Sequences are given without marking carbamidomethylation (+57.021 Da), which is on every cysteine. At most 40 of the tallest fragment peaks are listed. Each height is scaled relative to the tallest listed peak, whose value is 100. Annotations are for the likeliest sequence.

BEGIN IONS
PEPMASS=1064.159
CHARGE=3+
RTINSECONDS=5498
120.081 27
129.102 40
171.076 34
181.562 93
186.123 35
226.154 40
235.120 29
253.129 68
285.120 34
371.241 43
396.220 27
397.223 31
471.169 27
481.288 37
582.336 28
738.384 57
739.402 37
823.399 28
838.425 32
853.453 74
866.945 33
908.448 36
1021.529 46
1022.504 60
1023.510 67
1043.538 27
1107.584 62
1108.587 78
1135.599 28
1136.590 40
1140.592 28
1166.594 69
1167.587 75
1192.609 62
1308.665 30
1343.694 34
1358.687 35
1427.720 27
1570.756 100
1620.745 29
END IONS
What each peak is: {"253.13": "y2 +PH", "823.40": "y7", "1021.53": "y9 +PT", "1620.75": "y14", "371.24": "b3 +RTL", "186.12": "b3^2", "739.40": "b7", "853.45": "b8 +N", "1108.59": "b11 +PTG", "1308.67": "b13 +AE", "1570.76": "b15 +FD", "235.12": "y2-H2O", "120.08": "immonium F"}
ID: RTLPPSSNPTGAEFDPEEDEPTLEAAWPH
ID confidence: fairly high, 90%
Also possible: none close
PTMs: none
Elemental formula: C140H204N36O50
Explained intensity: 35%
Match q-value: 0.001
Measured neutral mass: 3189.455 Da
Order not shown by the fragments: R1-L3, P4-S7, P9-G11, A12-E13, F14-D15, P16-E20, P21-T22, L23-W27, P28-H29

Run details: The sample was prepared from Homo sapiens. The proteins underwent chymotrypsin digestion. For these measurements the instrument was Orbitrap Eclipse and fragmentation was done by HCD.